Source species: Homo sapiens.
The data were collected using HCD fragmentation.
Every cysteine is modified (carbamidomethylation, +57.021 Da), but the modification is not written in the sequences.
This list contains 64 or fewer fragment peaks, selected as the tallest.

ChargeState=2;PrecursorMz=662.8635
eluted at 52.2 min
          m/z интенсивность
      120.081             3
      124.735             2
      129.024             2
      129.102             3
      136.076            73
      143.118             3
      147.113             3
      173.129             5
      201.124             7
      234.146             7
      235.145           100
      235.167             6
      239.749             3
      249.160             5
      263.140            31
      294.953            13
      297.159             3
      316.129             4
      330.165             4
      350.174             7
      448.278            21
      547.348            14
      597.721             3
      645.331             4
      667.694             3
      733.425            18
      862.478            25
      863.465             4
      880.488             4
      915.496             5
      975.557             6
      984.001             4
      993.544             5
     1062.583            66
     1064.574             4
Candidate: YVSLEWVTISK (very high)
Modifications: none | Elemental formula: C63H97N13O18 | Calculated mass: 1323.7075 Da | Precursor error: +3.8 ppm | Share of listed intensity explained: 84% | Backbone bonds with an ion: 8 of 10 | Source protein: NudC domain-containing protein 1 (NUDCD1, Q96RS6) | Observed mass: 1323.712 Da | Residues the ladder does not order: Y1-V2, T8-I9
Explained peaks:
- y1, 147.11
- y2, 234.15
- y4, 448.28
- y5, 547.35
- y6, 733.43
- y7, 862.48
- y8, 975.56
- y9, 1062.58
- b2, 263.14
- b3, 350.17
- y1-18, 129.10
- a2, 235.15
- internal SL-28, 173.13
- internal SL, 201.12
- internal EW, 316.13
- internal SLE, 330.17
- immonium Y, 136.08